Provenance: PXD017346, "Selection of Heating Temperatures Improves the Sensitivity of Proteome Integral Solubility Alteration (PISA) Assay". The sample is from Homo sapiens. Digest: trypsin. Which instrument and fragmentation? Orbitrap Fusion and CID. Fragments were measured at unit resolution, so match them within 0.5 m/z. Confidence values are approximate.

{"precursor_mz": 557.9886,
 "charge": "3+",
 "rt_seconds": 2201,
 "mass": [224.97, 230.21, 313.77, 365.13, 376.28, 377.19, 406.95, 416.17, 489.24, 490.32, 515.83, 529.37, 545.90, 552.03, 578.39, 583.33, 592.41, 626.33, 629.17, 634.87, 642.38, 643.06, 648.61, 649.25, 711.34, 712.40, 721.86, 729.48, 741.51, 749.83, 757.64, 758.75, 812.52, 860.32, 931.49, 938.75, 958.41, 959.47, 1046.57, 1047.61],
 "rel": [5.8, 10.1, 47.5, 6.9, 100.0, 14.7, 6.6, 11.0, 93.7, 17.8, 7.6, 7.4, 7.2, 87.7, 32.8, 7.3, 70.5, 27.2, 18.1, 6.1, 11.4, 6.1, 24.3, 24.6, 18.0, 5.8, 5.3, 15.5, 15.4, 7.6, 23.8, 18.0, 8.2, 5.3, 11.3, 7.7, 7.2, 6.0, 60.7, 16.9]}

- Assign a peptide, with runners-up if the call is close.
  [TMT6plex]-ADILSMADHLK[TMT6plex]
Confidence: 99%

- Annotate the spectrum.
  [(313.77, "y3^2"), (365.13, "b5^2"), (376.28, "y1"), (377.19, "y1 M+1"), (406.95, "y5^2"), (416.17, "b2"), (489.24, "y2"), (490.32, "y2 M+1"), (515.83, "y7^2"), (529.37, "b3"), (552.03, "precursor-18^3"), (583.33, "b9-18^2"), (592.41, "b9^2"), (626.33, "y3"), (629.17, "y9^2"), (642.38, "b4"), (649.25, "b10^2"), (711.34, "b5-18"), (712.40, "b5-18 M+1"), (729.48, "b5"), (741.51, "y4"), (812.52, "y5"), (860.32, "b6"), (931.49, "b7"), (1046.57, "b8"), (1047.61, "b8 M+1")]